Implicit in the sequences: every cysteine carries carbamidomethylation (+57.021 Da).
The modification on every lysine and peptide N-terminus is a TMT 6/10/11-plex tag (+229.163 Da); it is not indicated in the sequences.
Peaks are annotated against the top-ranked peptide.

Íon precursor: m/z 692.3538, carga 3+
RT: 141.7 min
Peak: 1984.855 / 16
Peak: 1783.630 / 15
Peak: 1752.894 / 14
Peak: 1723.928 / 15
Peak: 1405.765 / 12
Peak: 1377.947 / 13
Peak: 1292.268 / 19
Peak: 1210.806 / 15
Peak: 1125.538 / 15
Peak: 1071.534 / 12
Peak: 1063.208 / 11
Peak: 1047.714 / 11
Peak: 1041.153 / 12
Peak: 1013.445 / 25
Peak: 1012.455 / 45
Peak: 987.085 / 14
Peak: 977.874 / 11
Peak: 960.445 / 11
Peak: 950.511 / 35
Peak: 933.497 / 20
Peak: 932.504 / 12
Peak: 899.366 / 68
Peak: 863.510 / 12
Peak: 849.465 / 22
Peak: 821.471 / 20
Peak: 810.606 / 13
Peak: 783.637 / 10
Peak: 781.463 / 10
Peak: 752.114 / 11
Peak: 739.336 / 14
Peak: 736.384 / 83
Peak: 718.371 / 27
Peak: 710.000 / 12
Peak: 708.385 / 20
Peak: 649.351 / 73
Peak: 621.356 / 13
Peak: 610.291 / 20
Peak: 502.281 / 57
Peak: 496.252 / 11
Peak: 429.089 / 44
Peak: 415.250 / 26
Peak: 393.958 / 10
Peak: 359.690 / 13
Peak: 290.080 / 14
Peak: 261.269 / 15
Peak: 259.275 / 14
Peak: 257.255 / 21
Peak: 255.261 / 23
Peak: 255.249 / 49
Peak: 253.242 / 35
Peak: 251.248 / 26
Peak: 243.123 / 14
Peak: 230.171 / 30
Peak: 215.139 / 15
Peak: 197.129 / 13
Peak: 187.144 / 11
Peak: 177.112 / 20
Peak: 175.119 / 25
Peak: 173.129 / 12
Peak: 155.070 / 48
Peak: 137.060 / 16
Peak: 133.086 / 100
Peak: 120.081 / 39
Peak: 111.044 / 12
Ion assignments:
b5: 736.384
b4: 649.351
y7: 899.366
b3: 502.281
y8: 1012.455
Imm-F: 120.081
b7: 950.511
cleaved tag: 230.171
b5-H2O: 718.371
b2: 415.250
y1: 175.119
b6: 849.465
a5: 708.385
b7-NH3: 933.497
y5: 610.291
a6: 821.471
y9: 1125.538
y6: 739.336
a4: 621.356
b7-H2O: 932.504
y4: 496.252
Top hit: GQSFSLTIICENSSFR
Chance of being right: 0.99
Alternatives: none close
Modifications: only the fixed ones
Chemical formula: C87[13C]4H144N23[15N]O29S
Calculated mass: 2074.0356 Da
Precursor error: +1.9 ppm
Intensity explained: 45%
Source protein: Galectin (A0A3Q2E3R3)
Order not shown by the fragments: G1-Q2, S13-F15

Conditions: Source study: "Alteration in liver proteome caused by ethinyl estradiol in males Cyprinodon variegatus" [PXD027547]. This one is from Cyprinodon variegatus. Sample details: run type: fraction series; material: liver; sex: male; TMT mix: 5 ethinyl estradiol 100 ng/L pools and 5 solvent control (DMSO) pools; time: 7 days exposure. Digest: trypsin. The spectra were recorded on LTQ Orbitrap Elite.